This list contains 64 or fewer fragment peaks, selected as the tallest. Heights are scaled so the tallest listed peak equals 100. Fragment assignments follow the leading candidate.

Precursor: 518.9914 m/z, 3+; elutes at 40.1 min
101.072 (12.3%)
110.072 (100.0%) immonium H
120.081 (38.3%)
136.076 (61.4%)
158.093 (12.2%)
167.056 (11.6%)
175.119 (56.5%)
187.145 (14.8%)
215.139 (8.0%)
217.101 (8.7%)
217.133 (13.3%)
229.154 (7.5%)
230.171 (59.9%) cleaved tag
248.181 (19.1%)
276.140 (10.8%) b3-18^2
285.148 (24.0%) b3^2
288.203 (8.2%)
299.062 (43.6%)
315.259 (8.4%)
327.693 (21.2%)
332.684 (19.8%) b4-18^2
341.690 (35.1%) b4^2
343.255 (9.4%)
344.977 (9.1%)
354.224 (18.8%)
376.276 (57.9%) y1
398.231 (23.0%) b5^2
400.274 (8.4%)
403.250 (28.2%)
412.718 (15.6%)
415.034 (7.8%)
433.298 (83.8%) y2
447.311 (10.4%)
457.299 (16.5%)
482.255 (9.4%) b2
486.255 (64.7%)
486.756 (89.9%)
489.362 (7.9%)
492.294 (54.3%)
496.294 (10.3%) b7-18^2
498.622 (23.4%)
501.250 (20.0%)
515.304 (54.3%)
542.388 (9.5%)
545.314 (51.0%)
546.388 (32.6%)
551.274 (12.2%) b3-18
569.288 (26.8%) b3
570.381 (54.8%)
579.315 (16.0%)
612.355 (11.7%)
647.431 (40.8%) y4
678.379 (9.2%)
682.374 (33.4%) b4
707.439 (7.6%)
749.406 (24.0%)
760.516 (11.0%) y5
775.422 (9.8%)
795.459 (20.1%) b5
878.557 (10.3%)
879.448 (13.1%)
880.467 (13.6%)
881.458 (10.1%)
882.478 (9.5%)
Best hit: [TMT6plex]-DHSILITIGK[TMT6plex] (prob. 99%)
Formula: C65[13C]8H125N15[15N]2O19
Backbone bonds with an ion: 7 of 9
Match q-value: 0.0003
Species: Rattus norvegicus
Order taken from the database: D1-H2, T7-I8

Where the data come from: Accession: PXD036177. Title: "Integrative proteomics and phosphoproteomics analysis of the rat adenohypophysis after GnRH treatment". The sample material stems from Rattus norvegicus. Sample details: material: adenohypophysis; multiplexed conditions: negative control and GnRH (gonadorelin) treated. Digest: trypsin. Instrument and fragmentation method: Q Exactive HF, HCD.